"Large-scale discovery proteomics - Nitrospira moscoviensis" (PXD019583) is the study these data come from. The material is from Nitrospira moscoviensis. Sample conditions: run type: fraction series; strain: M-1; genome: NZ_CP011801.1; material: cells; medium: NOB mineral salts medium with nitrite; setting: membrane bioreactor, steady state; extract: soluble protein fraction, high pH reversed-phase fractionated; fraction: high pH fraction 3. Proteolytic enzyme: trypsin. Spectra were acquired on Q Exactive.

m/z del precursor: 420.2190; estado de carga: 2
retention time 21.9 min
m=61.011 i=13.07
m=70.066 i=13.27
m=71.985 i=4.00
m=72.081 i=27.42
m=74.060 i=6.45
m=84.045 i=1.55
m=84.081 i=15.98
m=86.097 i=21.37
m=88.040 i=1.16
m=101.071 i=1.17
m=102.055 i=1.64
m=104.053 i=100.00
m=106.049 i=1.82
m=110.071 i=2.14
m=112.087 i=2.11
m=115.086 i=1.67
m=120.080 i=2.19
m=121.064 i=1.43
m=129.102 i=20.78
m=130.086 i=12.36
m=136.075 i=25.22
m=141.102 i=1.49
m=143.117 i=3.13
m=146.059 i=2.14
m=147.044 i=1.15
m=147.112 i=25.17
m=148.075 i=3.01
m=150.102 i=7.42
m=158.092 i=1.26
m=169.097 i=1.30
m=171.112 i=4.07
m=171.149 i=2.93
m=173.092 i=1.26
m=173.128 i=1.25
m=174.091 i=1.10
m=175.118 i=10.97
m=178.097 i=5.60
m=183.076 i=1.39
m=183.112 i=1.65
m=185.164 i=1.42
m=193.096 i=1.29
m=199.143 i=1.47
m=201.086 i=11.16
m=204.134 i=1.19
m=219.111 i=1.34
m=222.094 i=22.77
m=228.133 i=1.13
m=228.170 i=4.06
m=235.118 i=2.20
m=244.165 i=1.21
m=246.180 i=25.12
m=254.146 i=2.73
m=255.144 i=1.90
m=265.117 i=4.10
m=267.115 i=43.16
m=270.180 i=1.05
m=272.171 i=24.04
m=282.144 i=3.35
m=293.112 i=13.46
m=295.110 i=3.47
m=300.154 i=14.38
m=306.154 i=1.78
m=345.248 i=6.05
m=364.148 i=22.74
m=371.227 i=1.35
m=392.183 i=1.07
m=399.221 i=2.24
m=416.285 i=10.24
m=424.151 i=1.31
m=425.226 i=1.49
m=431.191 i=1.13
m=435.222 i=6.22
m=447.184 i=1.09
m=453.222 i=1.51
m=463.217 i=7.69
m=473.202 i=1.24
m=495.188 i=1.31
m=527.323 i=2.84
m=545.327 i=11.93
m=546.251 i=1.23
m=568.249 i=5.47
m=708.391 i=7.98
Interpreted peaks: imm(V) at 72.081, imm(E-18) at 84.045, imm(K-17) at 84.081, imm(E) at 102.055, imm(M) at 104.053, y1-18 at 129.102, y1-17 at 130.086, imm(Y) at 136.075, int(AV-28) at 143.117, y1 at 147.112, int(AV) at 171.112, int(VV-28) at 171.149, int(EA-28) at 173.092, int(EA-18) at 183.076, int(VV) at 199.143, int(EA) at 201.086, y2-18 at 228.170, y2 at 246.180, int(YE-28) at 265.117, a2 at 267.115, int(AVV) at 270.180, int(EAV-18) at 282.144, int(YE) at 293.112, b2 at 295.110, int(EAV) at 300.154, y3 at 345.248, int(YEA) at 364.148, int(EAVV) at 399.221, y4 at 416.285, b3 at 424.151, int(YEAV) at 463.217, b4 at 495.188, y5 at 545.327, y6 at 708.391
Peptide candidates:
  MYEAVVK 99%
Modifications: none; Calculated mass: 838.4259 Da; Precursor mass error: -2.9 ppm; Cleavages seen: 6 of 6; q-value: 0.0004; Protein: DNA-directed RNA polymerase subunit beta (rpoB, A0A0K2GAJ6); Observed mass: 838.423 Da; Residues the ladder does not order: none